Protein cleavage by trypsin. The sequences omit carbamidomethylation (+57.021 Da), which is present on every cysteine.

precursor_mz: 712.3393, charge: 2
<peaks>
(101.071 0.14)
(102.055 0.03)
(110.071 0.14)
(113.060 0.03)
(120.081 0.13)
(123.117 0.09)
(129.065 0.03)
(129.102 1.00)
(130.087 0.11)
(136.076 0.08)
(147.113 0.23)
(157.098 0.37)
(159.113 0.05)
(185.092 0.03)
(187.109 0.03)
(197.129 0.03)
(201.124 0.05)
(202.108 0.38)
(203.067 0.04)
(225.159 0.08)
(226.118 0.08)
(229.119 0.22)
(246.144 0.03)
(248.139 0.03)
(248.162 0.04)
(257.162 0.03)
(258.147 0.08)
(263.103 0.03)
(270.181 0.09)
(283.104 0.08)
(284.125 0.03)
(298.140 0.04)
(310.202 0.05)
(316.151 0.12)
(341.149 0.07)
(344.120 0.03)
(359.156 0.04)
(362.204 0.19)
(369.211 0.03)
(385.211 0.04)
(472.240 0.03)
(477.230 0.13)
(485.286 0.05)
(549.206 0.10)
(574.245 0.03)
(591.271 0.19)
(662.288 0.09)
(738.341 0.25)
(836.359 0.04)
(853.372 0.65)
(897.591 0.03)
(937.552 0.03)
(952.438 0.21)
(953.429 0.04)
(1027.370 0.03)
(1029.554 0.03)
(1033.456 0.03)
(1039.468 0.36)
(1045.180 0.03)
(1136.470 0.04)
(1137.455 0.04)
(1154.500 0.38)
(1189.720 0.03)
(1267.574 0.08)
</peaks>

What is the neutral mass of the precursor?
From (m/z − 1.00728) × 2 we get 1422.664 Da.

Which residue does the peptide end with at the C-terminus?
Lysine (K)

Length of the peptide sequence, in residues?
It contains 13 residues.

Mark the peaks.
147.113 = y1 +K, 248.162 = y2 +T, 362.204 = y3 +N, 477.230 = y4 +D, 591.271 = y5 +N, 738.341 = y6 +F, 853.372 = y7 +D, 952.438 = y8 +V, 1039.468 = y9 +S, 1154.500 = y10 +D, 1267.574 = y11 +I, 157.098 = b2 +GV, 270.181 = b3 +I, 385.211 = b4 +D, 472.240 = b5 +S, 130.087 = y1-NH3, 574.245 = y5-NH3, 1136.470 = y10-H2O, 1137.455 = y10-NH3, 129.102 = a2, 159.113 = int. SV-CO, 187.109 = int. SV, 201.124 = int. ID-CO, 203.067 = int. DS, 229.119 = int. ID, 263.103 = int. DF, 298.140 = int. IDS-H2O, 316.151 = int. IDS, 344.120 = int. NDN, 120.081 = imm F

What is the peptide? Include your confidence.
1) GVIDSVDFNDNTK (prob. 0.99)

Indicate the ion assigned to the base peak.
m/z 129.102 is due to a2, that is, the first 2 residues (GV), charge 1+, minus CO.

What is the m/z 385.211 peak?
It is b4 at m/z 385.211: the first 4 residues (GVID), charge 1+.